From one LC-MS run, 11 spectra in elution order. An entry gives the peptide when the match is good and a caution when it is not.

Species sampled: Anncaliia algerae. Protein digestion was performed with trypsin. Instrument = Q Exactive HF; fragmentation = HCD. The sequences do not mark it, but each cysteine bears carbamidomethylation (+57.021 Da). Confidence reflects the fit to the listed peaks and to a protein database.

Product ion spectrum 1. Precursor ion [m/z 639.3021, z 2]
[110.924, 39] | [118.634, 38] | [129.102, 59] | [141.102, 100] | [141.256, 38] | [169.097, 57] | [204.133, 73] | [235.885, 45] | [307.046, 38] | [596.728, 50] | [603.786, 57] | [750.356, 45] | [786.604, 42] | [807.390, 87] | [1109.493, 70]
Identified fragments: {"y2": 204.133, "y8": 750.356, "y9": 807.390, "y12": 1109.493, "y13 2+": 603.786, "b2": 169.097, "y1-H2O": 129.102, "a2": 141.102}
Peptide call: APSSQGTASASEGK
Estimated probability: 0.90

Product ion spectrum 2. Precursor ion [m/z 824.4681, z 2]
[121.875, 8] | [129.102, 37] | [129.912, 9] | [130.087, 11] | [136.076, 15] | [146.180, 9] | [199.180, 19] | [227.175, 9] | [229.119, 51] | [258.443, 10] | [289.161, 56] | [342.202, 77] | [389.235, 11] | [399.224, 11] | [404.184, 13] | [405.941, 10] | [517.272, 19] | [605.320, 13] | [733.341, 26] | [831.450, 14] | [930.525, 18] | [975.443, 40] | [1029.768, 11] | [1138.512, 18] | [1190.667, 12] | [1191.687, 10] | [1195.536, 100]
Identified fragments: {"y3": 389.235, "y7": 831.450, "y8": 930.525, "y10": 1190.667, "b5": 605.320, "y1-H2O": 129.102, "y1-NH3": 130.087}
Peptide call: KSEIFIVSINQLEK
Estimated probability: 0.90

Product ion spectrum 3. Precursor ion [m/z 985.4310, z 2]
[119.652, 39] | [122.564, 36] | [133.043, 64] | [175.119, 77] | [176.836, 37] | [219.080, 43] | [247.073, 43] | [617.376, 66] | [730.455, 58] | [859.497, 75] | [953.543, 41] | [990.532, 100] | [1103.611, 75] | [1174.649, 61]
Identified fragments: {"y1": 175.119, "y5": 617.376, "y6": 730.455, "y7": 859.497, "y8": 990.532, "y9": 1103.611, "y10": 1174.649, "b2": 247.073, "a2": 219.080, "Imm-C(cam)": 133.043}
Peptide call: DMCGGCDALMELNSLKR
Estimated probability: 0.99

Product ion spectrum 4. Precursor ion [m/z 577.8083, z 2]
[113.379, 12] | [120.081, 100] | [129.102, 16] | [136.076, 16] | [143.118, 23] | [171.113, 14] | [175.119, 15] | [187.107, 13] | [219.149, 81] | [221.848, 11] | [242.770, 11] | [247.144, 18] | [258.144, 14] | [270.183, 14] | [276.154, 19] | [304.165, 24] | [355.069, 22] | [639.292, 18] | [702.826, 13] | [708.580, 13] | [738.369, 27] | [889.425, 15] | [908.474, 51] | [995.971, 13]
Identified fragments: {"y2": 276.154, "y5": 639.292, "y6": 738.369, "y8": 908.474, "b2": 247.144, "b3": 304.165, "y1-H2O": 129.102, "y2-H2O": 258.144, "a2": 219.149, "internal GI-CO": 143.118, "internal GI": 171.113, "internal GIV": 270.183, "Imm-F": 120.081}
Peptide call: VFGIVFSEEK
Estimated probability: 0.99

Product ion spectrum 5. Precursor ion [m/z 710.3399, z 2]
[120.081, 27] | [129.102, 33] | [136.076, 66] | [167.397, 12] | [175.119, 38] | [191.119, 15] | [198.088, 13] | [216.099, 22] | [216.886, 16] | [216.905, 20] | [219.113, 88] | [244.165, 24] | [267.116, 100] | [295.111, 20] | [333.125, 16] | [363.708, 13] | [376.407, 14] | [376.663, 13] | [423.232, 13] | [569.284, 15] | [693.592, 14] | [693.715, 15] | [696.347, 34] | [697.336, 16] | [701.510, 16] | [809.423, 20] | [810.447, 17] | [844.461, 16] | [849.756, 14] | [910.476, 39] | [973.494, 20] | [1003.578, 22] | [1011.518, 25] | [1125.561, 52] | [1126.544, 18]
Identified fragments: {"y1": 175.119, "y3": 423.232, "y5": 696.347, "y6": 809.423, "y7": 910.476, "y8": 1011.518, "y9": 1125.561, "b2": 295.111, "a2": 267.116, "internal NT-H2O": 198.088, "internal NT": 216.099, "Imm-F": 120.081, "Imm-Y": 136.076}
Peptide call: YMNTTLSWFTR
Estimated probability: 0.99

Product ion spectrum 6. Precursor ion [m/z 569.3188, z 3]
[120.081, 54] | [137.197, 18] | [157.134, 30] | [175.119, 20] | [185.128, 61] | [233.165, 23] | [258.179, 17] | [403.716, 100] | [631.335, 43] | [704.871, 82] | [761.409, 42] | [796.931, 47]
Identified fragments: {"y1": 175.119, "y6 2+": 403.716, "y10 2+": 631.335, "y11 2+": 704.871, "y12 2+": 761.409, "y13 2+": 796.931, "b2": 185.128, "a2": 157.134, "Imm-F": 120.081}
Peptide call: IAIFNLLDYRPSQR
Estimated probability: 0.90

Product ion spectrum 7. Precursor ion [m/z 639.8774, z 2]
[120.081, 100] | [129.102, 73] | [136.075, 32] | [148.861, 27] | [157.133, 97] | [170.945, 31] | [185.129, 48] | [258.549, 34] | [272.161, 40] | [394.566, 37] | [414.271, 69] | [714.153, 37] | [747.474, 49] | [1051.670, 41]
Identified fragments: {"y6": 747.474, "b2": 185.129, "b3": 272.161, "y1-H2O": 129.102, "a2": 157.133, "Imm-F": 120.081, "Imm-Y": 136.075}
Peptide call: AISPYFINILK
Estimated probability: 0.90

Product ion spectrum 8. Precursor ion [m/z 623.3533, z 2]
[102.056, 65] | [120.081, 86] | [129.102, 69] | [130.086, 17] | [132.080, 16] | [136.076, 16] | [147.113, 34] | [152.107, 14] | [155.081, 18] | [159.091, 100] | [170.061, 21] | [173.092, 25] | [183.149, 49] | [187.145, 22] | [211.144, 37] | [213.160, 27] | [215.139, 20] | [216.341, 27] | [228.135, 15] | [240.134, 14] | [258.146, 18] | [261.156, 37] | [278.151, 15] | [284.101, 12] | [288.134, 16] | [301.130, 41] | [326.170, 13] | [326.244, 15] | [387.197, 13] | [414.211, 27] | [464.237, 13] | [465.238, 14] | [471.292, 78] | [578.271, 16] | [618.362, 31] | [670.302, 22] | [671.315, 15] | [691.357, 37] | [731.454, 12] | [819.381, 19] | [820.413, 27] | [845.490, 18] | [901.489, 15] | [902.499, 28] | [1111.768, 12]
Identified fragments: {"y1": 147.113, "y2": 261.156, "y4": 471.292, "y5": 618.362, "y6": 731.454, "y7": 845.490, "b2": 215.139, "y1-H2O": 129.102, "y1-NH3": 130.086, "a2": 187.145, "internal WNI": 414.211, "Imm-F": 120.081, "Imm-W": 159.091}
Peptide call: LTWNIFPINK
Estimated probability: 0.99

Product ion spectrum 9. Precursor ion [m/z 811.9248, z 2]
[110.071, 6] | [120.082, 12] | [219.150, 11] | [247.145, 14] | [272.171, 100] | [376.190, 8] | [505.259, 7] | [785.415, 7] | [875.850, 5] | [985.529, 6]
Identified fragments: {"y2": 272.171, "y7": 785.415, "y9": 985.529, "b2": 247.145, "a2": 219.150, "internal FLD": 376.190, "Imm-F": 120.082}
Peptide call: VFLDYLSTTPVDPR
Estimated probability: 0.90

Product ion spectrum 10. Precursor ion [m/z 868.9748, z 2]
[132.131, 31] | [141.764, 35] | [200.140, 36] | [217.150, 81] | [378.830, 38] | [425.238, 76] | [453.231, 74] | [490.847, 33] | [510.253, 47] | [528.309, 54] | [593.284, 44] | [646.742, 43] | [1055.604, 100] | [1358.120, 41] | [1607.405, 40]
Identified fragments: {"y10": 1055.604, "y10 2+": 528.309, "b4": 453.231, "b5": 510.253, "b6-H2O": 593.284, "a4": 425.238}
Peptide call: [Gln->pyro-Glu]-QDIIGTAPQATGIVLEK
Estimated probability: 0.60
Other candidates: something unlisted, 0.40

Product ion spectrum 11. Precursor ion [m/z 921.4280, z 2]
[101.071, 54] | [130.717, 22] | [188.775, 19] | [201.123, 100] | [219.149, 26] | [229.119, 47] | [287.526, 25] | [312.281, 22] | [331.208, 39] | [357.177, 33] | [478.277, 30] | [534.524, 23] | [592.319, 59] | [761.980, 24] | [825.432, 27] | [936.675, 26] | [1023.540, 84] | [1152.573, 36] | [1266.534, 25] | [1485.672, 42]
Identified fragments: {"y3": 331.208, "y4": 478.277, "y5": 592.319, "y9": 1023.540, "y10": 1152.573, "y13": 1485.672, "b2": 229.119, "b3": 357.177, "a2": 201.123, "Imm-Q": 101.071}
Peptide call: DLQSDMEGNFINFGVR
Estimated probability: 0.90